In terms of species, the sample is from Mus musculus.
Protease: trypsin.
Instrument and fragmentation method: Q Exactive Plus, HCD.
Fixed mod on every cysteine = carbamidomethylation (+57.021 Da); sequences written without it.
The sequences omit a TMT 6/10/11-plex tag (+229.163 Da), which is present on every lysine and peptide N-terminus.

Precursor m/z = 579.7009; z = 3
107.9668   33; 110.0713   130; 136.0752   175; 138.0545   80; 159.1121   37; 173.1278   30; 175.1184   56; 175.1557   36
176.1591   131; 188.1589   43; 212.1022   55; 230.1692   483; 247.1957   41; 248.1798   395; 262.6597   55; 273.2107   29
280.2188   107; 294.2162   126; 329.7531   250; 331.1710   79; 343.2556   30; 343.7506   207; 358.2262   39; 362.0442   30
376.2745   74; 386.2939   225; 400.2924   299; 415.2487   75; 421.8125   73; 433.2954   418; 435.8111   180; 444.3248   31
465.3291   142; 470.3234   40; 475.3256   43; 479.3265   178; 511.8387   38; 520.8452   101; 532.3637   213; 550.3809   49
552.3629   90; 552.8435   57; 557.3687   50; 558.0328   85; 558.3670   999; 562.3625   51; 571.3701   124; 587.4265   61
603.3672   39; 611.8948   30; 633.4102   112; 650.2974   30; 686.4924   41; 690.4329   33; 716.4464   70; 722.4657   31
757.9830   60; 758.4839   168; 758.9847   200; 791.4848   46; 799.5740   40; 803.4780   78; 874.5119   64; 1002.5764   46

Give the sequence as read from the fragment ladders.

Precursor m/z 579.7009 at 3+ works out to 1736.081 Da neutral mass.

y series, reading in from the C-terminus, initial value water plus a proton (19.018):
y1 376.2745: +357.2567 = K(+229.16)
y2 433.2954: +57.0209 = G
y3 532.3637: +99.0683 = V
y4 633.4102: +101.0465 = T
MH+ minus the last y ion: 1103.68 = an open gap

b series from the N-terminal end, starting value H+ (1.007):
b1 587.4265: +586.4192 = K(+229.16) with the terminal +229.16
b2 686.4924: +99.0659 = V
b3 799.5740: +113.0816 = L/I

From b 799.5740, y 633.4102 and the neutral mass: 305.11 = an open gap

That gives KVL[gap 305.11]TVGK; these steps do not settle the rest. Read L as L or I.

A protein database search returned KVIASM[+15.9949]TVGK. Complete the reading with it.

305.11: ASM[+15.9949], 305.105 by calculation
Peptide mass: 1736.084 Da (calculated).

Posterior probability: 99%
Explained peaks: 558.37 is parent-CH4SO+++; 230.17 is tag ion; 433.30 is y2+; 400.29 is b3++; 532.36 is y3+; 343.75 is b2++; 435.81 is b4++; 479.33 is b5++; 294.22 is b1++; 633.41 is y4+; 803.48 is y6-CH4SO+; 376.27 is y1+; 716.45 is y5-CH4SO+; 874.51 is y7-CH4SO+; 587.43 is b1+; 552.84 is b6++; 686.49 is b2+; 799.57 is b3+; 470.32 is b5-H2O++; 603.37 is b7++